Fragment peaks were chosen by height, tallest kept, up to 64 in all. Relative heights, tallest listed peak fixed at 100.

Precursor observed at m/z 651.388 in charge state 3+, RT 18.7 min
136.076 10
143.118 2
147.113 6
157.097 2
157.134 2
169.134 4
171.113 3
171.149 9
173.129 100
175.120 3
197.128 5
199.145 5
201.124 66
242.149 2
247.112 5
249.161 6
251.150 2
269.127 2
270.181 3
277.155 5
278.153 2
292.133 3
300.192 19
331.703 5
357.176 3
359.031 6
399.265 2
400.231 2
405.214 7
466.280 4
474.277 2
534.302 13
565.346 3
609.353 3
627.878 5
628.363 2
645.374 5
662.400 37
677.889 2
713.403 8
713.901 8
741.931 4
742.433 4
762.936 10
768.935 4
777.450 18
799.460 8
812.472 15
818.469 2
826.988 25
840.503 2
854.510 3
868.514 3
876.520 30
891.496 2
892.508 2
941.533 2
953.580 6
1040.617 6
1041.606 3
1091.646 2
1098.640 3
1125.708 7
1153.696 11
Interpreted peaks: {"a(2)": 173.129, "b(2)": 201.124, "y(5)": 662.400, "y(15) 2+": 876.520, "y(14) 2+": 826.988, "b(3)": 300.192, "y(13) 2+": 777.450, "b(11)": 1153.696, "imm(Y)": 136.076, "int VV-CO": 171.149, "y(6)": 799.460, "a(11)": 1125.708, "b(10)": 1040.617, "y(1)": 147.113, "int VV": 199.145, "y(5) 2+": 331.703, "int PV": 197.128, "y(10) 2+": 627.878, "y(12) 2+ M+1": 742.433, "y(13)-NH3 2+": 768.935, "y(3)": 466.280, "int PV-CO": 169.134, "y(12) 2+": 741.931, "int VA": 171.113, "y(9)": 1098.640, "y(4)": 565.346, "int VVA": 270.181, "b(8)": 854.510, "b(9)": 941.533, "y(14)-NH3 2+": 818.469, "b(4)": 399.265, "int IH": 251.150, "int VA-CO": 143.118, "y(6) 2+": 400.231}
Candidate peptides: {"TVVVAVERSVIHPVYRK": "firm"}
Mods: none
Chemical formula: C89H150N26O23
Theoretical neutral mass: 1951.1367 Da
Cleavages seen: 13 of 16
Measured neutral mass: 1951.142 Da
Order not shown by the fragments: T1-V2, V6-E7, Y15-R16

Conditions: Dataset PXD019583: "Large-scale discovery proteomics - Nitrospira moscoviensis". Sample source (organism): Nitrospira moscoviensis. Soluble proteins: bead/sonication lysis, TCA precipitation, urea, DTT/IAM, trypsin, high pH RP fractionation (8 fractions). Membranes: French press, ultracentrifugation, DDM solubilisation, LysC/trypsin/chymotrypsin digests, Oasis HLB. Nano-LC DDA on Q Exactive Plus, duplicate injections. The sample: strain: M-1; genome: NZ_CP011801.1; material: cells; medium: NOB mineral salts medium with nitrite; setting: membrane bioreactor, steady state; extract: membrane protein fraction (DDM solubilised). The protein sample was treated with trypsin for digestion.